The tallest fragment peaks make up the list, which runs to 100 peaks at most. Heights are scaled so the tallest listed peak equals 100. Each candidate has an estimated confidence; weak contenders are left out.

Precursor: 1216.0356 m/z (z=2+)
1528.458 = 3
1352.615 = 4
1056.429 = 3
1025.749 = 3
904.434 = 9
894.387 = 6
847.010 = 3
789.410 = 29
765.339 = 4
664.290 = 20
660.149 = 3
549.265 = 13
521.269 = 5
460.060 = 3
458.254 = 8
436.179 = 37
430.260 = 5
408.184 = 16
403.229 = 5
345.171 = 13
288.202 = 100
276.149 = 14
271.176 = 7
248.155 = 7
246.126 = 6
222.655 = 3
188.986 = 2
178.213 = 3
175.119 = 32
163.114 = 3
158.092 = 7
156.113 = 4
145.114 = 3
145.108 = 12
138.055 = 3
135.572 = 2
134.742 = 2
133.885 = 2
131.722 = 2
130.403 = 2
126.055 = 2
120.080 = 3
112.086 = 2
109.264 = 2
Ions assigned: y1 (175.119), y2 (288.202), y3 (403.229), y7 (789.410), y8 (904.434), b1 (276.149), b2 (436.179), b3 (549.265), b4 (664.290), b5 (765.339), b6 (894.387), y1-NH3 (158.092), y2-NH3 (271.176), a1 (248.155), a2 (408.184), a3 (521.269), immonium R-NH3 (112.086), immonium F (120.080), cleaved tag (145.108)
Putative peptide: (itraq4)-MC(cam)IN(deam)TEWGAFGDDGSLEDIR (firm, 99%)
PTMs: an iTRAQ 4-plex tag on the N-terminus, carbamidomethylation on C2 and deamidation on N4
Elemental formula: C100[13C]3H155N26[15N]O37S2
Calculated mass: 2430.0590 Da
Explained intensity: 78%
Source protein: Hexokinase-1 (Hk1, P17710)
Position in protein: 311-330
Observed mass: 2430.057 Da

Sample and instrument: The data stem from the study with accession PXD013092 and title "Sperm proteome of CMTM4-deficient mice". Derived from Mus musculus. Conditions of this sample: material: sperm; itraq mix: Cmtm4 knockout and wild type. The proteins were cleaved with trypsin. Instrument: Q Exactive.